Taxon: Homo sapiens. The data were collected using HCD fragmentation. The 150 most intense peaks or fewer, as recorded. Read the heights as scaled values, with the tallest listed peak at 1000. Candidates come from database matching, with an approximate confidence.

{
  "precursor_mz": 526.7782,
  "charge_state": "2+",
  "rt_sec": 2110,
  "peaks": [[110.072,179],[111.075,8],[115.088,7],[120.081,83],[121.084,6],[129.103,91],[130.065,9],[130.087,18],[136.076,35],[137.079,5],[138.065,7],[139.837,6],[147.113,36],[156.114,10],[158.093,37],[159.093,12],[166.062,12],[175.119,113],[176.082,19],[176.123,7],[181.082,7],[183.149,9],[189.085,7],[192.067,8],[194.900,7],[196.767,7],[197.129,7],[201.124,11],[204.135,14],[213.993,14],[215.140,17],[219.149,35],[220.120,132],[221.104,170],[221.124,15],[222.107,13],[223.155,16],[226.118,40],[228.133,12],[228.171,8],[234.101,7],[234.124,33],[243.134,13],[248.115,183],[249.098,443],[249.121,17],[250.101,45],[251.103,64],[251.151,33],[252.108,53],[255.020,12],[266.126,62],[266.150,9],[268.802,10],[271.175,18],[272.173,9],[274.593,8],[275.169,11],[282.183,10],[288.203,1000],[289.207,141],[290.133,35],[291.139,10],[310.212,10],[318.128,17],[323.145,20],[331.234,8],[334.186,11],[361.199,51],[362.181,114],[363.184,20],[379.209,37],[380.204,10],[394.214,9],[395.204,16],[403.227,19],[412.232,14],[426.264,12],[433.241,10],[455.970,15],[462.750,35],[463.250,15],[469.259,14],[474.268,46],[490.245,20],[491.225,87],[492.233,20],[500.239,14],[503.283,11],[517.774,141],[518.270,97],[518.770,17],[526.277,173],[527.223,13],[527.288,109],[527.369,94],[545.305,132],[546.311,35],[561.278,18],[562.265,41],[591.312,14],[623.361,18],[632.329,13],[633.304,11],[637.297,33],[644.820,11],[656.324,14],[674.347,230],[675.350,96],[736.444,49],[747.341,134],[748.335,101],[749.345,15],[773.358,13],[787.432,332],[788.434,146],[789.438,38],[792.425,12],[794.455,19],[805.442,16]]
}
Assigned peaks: 175.119 = y1+ +R; 288.203 = y2+ +I; 403.227 = y3+ +D; 474.268 = y4+ +A; 545.305 = y5+ +A; 674.347 = y6+ +E; 787.432 = y7+ +L; 462.750 = y8++ +H; 266.126 = b2+ +QH; 379.209 = b3+ +L; 158.093 = y1-NH3+; 271.175 = y2-NH3+; 248.115 = b2-H2O+; 249.098 = b2-NH3+; 361.199 = b3-H2O+; 362.181 = b3-NH3+; 490.245 = b4-H2O+; 491.225 = b4-NH3+; 561.278 = b5-H2O+; 562.265 = b5-NH3+; 633.304 = b6-NH3+; 747.341 = b7-H2O+; 748.335 = b7-NH3+; 517.774 = prec-H2O++; 215.140 = int LE-CO; 223.155 = int HL-CO; 243.134 = int LE; 251.151 = int HL; 110.072 = imm. H; 111.075 = imm. H iso1; 176.123 = y1+ iso1; 249.121 = b2-H2O+ iso1; 250.101 = b2-NH3+ iso1; 289.207 = y2+ iso1; 363.184 = b3-NH3+ iso1; 463.250 = y8++ iso1; 492.233 = b4-NH3+ iso1; 546.311 = y5+ iso1; 675.350 = y6+ iso1; 788.434 = y7+ iso1; 789.438 = y7+ iso2
First choice: QHLEAADIR, probability 99%
Formula: C44H73N15O15
Theoretical neutral mass: 1051.5411 Da
Precursor mass error: +0.8 ppm
Explained intensity: 67%
Bonds covered: 8 of 8
Protein: Neurogenic locus notch homolog protein 2 (NOTCH2, Q04721)
Location: 1792-1800
Order not shown by the fragments: none